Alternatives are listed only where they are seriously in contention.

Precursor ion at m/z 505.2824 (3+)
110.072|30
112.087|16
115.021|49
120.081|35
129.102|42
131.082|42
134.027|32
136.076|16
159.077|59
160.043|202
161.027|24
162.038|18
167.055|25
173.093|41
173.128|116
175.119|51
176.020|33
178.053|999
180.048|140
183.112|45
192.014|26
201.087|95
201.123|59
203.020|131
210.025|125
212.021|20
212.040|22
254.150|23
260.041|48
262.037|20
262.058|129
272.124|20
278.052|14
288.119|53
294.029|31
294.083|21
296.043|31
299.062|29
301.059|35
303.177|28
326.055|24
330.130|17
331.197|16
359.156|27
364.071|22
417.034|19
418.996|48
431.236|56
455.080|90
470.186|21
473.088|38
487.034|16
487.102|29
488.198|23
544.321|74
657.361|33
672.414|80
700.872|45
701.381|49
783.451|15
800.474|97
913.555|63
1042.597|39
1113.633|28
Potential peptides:
  ISAEAELQKLQQR, probability 99%
PTMs: none; Formula: C64H112N20O22; Theoretical neutral mass: 1512.8260 Da; Intensity explained: 25%; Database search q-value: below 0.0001; Protein: Major vault protein (LtaPh_0500700, A0A640KE01); Residues: 732-744; Taxon: Leishmania tarentolae; Observed mass: 1512.825 Da; Residues whose order the peaks leave open: A3-E4
Assignments: 112.087: immonium R-NH3; 173.128: a2; 175.119: y1; 183.112: b2-H2O; 201.123: b2; 254.150: b3-H2O; 272.124: internal AEA; 288.119: internal SAE; 303.177: y2; 330.130: internal EAE; 359.156: internal SAEA; 431.236: y3; 544.321: y4; 657.361: y11²⁺; 672.414: y5; 700.872: y12²⁺; 783.451: y6-NH3; 800.474: y6; 913.555: y7; 1042.597: y8; 1113.633: y9

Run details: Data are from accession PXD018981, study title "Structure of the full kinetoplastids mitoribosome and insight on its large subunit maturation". Species listed for the study: Leishmania tarentolae and Trypanosoma cruzi cruzi. For digestion, trypsin was used. Instrument: Q Exactive, HCD.